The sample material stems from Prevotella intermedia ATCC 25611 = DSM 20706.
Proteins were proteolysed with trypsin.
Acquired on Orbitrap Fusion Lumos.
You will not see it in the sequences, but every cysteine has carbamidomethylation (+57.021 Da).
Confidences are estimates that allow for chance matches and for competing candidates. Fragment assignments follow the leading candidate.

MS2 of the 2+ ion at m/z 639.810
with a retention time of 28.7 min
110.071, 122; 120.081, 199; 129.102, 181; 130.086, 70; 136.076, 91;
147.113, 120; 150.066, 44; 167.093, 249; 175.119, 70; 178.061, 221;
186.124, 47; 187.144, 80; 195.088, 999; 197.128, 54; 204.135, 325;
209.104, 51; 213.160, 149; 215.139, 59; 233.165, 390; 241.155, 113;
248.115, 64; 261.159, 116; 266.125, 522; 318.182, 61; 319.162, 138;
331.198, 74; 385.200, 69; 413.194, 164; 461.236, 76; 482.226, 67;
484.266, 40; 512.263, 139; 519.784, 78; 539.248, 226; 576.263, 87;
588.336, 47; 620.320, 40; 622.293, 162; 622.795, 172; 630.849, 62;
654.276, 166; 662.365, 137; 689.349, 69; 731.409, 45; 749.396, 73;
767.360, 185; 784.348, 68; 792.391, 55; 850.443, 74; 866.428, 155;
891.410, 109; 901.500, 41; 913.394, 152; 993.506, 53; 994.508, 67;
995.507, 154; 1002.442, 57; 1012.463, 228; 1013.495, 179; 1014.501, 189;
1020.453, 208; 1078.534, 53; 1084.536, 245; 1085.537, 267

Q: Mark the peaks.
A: y1 = 147.113, y2 = 204.135, y3 = 319.162, y4 = 482.226, y5 = 539.248, y6 = 654.276, y7 = 767.360, y8 = 866.428, y9 = 1013.495, y10 = 1084.536, b2 = 195.088, b3 = 266.125, b4 = 413.194, b5 = 512.263, y1-H2O = 129.102, y1-NH3 = 130.086, y2-H2O = 186.124, b3-H2O = 248.115, a2 = 167.093, a4 = 385.200, a5 = 484.266, internal HA = 209.104, internal VI = 213.160, internal AFV = 318.182, Imm-H = 110.071, Imm-F = 120.081, Imm-Y = 136.076, y9 13C = 1014.501, y10 13C = 1085.537

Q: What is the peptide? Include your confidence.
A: GHAFVIDGYDGK (prob. 0.99)